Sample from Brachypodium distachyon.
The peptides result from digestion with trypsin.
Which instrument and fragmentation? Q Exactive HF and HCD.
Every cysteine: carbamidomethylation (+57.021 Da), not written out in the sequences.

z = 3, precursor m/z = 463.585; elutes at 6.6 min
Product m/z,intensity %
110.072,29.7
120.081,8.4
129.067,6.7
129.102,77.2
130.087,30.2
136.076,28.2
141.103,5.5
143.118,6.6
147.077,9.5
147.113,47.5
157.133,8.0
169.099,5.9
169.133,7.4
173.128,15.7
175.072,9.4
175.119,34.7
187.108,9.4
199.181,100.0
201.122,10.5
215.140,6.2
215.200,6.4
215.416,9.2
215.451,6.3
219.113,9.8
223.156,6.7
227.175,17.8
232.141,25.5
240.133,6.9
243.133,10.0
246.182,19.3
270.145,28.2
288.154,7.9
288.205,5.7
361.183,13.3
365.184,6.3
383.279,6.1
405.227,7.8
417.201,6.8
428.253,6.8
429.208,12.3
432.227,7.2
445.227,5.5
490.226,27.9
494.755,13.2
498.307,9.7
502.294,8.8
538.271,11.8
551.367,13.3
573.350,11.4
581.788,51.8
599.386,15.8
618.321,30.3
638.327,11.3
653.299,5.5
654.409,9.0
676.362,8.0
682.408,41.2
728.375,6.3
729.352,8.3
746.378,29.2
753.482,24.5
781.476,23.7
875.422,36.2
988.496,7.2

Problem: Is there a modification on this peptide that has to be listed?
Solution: None to report.

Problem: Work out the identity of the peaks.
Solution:
y1+ 175.119
y2+ 232.141
y3+ 361.183
y4+ 490.226
y5+ 618.321
y6+ 746.378
y7+ 875.422
y8++ 494.755
y9++ 538.271
y10++ 581.788
y11++ 638.327
b2+ 227.175
y6-H2O+ 728.375
y6-NH3+ 729.352
y6-NH3++ 365.184
y7-H2O++ 429.208
a2+ 199.181
internal SS-CO 147.077
internal IS-CO 173.128
internal SS 175.072
internal IS 201.122
internal IE-CO 215.140
internal IE 243.133
internal ISS-H2O 270.145
internal ISS 288.154
internal SSIE 417.201

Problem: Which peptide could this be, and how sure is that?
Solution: IISSIEQKEEGR (very high)

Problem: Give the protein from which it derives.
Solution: GF14f protein (LOC100846146, I1IL77), residues 72 to 83.